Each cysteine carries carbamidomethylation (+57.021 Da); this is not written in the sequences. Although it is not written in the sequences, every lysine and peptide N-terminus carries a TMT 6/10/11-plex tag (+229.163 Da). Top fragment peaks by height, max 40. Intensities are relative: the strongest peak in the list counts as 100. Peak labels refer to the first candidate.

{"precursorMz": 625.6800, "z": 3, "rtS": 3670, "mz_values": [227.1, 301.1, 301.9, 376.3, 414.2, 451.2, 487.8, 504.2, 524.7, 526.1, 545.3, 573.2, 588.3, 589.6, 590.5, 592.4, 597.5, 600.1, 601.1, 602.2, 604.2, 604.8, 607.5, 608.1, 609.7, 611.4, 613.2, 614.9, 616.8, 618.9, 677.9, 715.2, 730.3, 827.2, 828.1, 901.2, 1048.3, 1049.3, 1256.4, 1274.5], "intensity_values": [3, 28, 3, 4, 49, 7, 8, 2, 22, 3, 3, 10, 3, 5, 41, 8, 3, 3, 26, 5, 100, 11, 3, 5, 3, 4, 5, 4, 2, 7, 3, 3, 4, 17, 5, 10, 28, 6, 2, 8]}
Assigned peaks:
ion	m/z
y2	504.2
y3	601.1
y3 2+	301.1
y4	730.3
y5	827.2
y5 2+	414.2
y6 2+	487.8
y7 2+	545.3
b7	901.2
b7 2+	451.2
b8	1048.3
b8 2+	524.7
b9 2+	573.2
b10	1274.5
b10-H2O	1256.4
y3 isotope	602.2
y5 isotope	828.1
b8 isotope	1049.3
Peptide: TSPASLDFPEPQK
Assignment confidence: 99%
Mods: only the fixed ones | Formula: C79[13C]8H137N17[15N]2O26 | Mass error: -0.5 ppm | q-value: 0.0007 | Protein match: Chromosome alignment-maintaining phosphoprotein 1 (Champ1, Q8K327) | Residues: 447-459 | Taxon: Mus musculus | Measured neutral mass: 1874.018 Da | Order not shown by the fragments: T1-L6, Q12-K13

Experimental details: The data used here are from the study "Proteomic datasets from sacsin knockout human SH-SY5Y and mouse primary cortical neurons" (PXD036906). The sample derives from Mus musculus. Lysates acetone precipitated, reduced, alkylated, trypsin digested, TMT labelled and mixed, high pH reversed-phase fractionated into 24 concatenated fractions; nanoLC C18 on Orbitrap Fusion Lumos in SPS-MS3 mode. Digestion: trypsin. Fragmentation was carried out by CID. Fragment m/z values are accurate only to about 0.5.